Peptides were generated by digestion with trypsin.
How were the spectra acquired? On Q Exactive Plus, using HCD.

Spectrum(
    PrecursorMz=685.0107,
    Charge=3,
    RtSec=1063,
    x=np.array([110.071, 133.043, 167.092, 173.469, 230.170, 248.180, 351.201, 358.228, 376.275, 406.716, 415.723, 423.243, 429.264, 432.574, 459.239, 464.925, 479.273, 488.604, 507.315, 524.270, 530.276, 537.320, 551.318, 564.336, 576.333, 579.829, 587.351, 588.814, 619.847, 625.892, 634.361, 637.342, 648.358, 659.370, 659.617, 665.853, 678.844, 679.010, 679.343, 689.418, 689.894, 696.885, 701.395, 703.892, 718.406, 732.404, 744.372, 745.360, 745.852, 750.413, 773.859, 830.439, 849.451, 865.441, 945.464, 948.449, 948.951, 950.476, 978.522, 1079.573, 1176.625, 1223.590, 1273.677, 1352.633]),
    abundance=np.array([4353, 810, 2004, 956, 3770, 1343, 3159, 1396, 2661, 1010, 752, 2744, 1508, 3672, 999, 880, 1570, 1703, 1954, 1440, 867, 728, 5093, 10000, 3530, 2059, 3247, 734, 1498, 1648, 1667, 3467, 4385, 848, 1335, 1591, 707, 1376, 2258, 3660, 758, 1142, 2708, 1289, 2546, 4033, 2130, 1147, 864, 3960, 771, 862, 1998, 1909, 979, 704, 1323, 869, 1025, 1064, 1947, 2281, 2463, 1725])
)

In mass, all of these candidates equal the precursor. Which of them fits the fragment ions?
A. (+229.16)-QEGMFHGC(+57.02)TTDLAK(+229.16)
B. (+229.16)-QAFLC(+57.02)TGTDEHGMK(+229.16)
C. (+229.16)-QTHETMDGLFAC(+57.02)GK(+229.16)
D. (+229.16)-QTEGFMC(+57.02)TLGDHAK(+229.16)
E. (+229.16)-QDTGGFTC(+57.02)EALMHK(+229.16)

(+229.16)-QAFLC(+57.02)TGTDEHGMK(+229.16), listed as B. The number of matched b and y ions is 2 for A, 16 for B, 2 for C, 2 for D and 3 for E.

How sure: 0.99
Identified fragments:
110.071 H immonium
133.043 C(cam) immonium
230.170 intact tag
351.201 y4(2+)
358.228 b1
376.275 y1
406.716 y5-H2O(2+)
415.723 y5(2+)
429.264 b2
507.315 y2
564.336 y3
576.333 b3
679.010 parent-H2O(3+)
679.343 parent-H2O(3+) 13C
689.418 b4
701.395 y4
773.859 b12(2+)
830.439 y5
849.451 b5
945.464 y6
1223.590 b9
1352.633 b10